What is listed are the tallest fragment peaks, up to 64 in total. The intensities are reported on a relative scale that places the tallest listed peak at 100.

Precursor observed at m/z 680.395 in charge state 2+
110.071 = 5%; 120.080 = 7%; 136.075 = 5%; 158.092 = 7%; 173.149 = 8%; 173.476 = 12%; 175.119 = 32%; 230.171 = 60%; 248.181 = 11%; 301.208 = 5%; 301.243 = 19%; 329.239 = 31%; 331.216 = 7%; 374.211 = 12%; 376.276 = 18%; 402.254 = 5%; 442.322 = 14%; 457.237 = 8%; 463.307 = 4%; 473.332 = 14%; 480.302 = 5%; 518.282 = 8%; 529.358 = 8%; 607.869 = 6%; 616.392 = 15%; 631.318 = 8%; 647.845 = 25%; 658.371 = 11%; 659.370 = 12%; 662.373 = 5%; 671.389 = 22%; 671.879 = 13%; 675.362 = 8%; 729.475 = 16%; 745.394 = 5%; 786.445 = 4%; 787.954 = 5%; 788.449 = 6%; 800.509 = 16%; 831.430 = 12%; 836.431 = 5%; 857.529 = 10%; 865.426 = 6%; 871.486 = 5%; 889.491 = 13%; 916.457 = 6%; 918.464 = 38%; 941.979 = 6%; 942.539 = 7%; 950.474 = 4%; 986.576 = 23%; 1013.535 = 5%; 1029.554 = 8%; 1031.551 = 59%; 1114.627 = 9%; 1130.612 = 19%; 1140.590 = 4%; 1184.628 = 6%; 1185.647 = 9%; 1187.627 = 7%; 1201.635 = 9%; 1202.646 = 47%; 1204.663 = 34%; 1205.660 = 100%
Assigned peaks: 230.17 = tag ion; 1031.55 = y_10; 918.46 = y_9; 175.12 = y_1; 329.24 = b_1; 986.58 = b_8; 671.39 = precursor-H2O(2+); 301.24 = a_1; 800.51 = b_6; 729.48 = b_5; 616.39 = b_4; 442.32 = b_2; 671.88 = precursor-NH3(2+); 374.21 = y_3; 831.43 = y_8; 857.53 = b_7; 1114.63 = b_9; 631.32 = y_6; 529.36 = b_3; 158.09 = y_1-NH3; 1013.54 = y_10-H2O
Proposed peptide: (+229.16)-VLSSLAGEQAR (0.99)
Elemental formula: C55[13C]4H103N16[15N]O19 | Monoisotopic mass: 1358.7721 Da | Backbone bonds with an ion: 10 of 10 | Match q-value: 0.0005

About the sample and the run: The sample was obtained from Chlamydomonas reinhardtii. The sample: material: extracellular vesicles from culture medium. The peptides result from digestion with trypsin. Acquisition details: instrument Orbitrap Fusion, fragmentation HCD.